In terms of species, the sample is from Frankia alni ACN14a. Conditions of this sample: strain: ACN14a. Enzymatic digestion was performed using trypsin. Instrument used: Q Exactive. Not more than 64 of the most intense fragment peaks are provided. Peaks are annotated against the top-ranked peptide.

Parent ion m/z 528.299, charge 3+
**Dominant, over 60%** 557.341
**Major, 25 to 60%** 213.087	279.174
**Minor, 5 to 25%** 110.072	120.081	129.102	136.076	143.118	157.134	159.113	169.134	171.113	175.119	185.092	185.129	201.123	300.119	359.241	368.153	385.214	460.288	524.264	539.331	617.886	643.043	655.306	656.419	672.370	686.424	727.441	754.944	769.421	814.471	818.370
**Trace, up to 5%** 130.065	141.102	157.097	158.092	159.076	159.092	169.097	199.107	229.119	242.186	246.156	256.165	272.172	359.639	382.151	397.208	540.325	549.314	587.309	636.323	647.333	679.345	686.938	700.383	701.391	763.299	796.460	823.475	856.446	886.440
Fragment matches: 557.341 y5; 213.087 int(PD); 279.174 y5 2+; 175.119 y1; 769.421 y7; 157.134 int(LA-CO); 185.092 int(SP); 385.214 y7 2+; 460.288 y4; 201.123 int(LD-CO); 672.370 y6; 539.331 y5-H2O; 727.441 b7; 171.113 int(VA); 359.241 y3; 185.129 int(LA); 143.118 int(VA-CO); 814.471 b8; 169.134 b3-H2O 2+; 300.119 int(SPD); 856.446 y8; 246.156 y2; 242.186 b2; 157.097 int(SP-CO); 199.107 int(PT); 159.076 int(AS); 158.092 y1-NH3; 229.119 int(LD); 796.460 b8-H2O
Peptide matches:
* LKLDSVASPDPTLAR: 0.99
Theoretical neutral mass: 1581.8726 Da | Bond coverage: 9 of 14 | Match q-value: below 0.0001 | Organism: Frankia alni | Measured neutral mass: 1581.875 Da | Residues the ladder does not order: L1-K2, L3-A7